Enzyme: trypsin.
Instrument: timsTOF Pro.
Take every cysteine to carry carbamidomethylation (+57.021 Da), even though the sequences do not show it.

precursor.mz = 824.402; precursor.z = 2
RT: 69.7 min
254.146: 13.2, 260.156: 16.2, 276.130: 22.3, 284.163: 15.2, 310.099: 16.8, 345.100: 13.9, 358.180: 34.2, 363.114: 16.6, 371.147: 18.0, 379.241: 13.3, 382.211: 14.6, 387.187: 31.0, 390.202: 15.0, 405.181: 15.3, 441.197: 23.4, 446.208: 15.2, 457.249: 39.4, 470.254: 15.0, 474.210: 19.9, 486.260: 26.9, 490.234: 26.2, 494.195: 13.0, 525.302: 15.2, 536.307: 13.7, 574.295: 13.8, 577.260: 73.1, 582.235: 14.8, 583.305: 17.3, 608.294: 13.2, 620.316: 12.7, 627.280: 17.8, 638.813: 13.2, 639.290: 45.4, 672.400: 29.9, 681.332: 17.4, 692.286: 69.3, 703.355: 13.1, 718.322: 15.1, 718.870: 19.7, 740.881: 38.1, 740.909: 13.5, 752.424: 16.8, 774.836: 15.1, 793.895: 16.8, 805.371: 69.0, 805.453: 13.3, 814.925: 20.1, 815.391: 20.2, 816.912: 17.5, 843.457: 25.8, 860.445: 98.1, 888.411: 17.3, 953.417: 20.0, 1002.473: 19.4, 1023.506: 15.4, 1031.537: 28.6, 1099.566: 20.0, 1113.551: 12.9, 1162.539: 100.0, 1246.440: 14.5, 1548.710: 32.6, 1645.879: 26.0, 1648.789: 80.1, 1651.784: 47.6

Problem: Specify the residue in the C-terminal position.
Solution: Residue: arginine (R).

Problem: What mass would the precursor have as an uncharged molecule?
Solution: The m/z less the proton mass (1.00728), all multiplied by 2, is 1646.789 Da.

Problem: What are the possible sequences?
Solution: VLGTDPLM(+15.99)IDSAEDR - 99%

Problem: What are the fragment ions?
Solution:
* 490.234 = y(4)
* 577.260 = y(5)
* 692.286 = y(6)
* 805.371 = y(7)
* 1162.539 = y(10)
* 639.290 = y(11)^2+
* 718.322 = y(13)^2+
* 1548.710 = y(14)
* 486.260 = b(5)
* 583.305 = b(6)
* 888.411 = y(8)-CH4SO
* 815.391 = p-H2O^2+
* 358.180 = internal-PLM(+15.99)
* 387.187 = internal-LGTD